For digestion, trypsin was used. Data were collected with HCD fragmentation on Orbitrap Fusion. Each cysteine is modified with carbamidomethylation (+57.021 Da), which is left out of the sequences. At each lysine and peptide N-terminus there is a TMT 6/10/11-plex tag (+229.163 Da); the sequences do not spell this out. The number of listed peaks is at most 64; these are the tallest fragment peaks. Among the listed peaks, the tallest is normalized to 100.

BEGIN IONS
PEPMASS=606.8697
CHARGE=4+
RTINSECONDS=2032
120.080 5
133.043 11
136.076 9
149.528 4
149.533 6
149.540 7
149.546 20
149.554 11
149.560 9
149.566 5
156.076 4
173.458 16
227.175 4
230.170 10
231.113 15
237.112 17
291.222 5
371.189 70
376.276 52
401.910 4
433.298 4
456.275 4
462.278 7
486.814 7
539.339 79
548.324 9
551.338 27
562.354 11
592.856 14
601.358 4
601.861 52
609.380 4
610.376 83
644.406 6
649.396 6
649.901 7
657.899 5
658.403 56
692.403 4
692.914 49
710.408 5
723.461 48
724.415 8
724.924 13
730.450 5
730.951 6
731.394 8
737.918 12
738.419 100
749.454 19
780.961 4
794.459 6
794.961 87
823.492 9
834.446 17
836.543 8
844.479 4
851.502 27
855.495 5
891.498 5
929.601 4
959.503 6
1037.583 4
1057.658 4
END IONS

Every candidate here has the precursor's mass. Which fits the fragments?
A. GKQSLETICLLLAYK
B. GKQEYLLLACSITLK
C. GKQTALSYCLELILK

Candidate A. b and y ions that find a matching peak: 12 for A, 1 for B and 2 for C.

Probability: 99%
Peak annotations: 133.043 -> immonium C(cam), 136.076 -> immonium Y, 227.175 -> internal LL, 230.170 -> whole tag, 376.276 -> y1+, 486.814 -> b5++, 539.339 -> y2+, 551.338 -> b6++, 592.856 -> b7-H2O++, 601.861 -> b7++, 610.376 -> y3+, 649.396 -> b8-H2O++, 649.901 -> b8-H2O++ isotope, 658.403 -> b8++, 723.461 -> y4+, 738.419 -> b9++, 794.961 -> b10++, 836.543 -> y5+, 851.502 -> b11++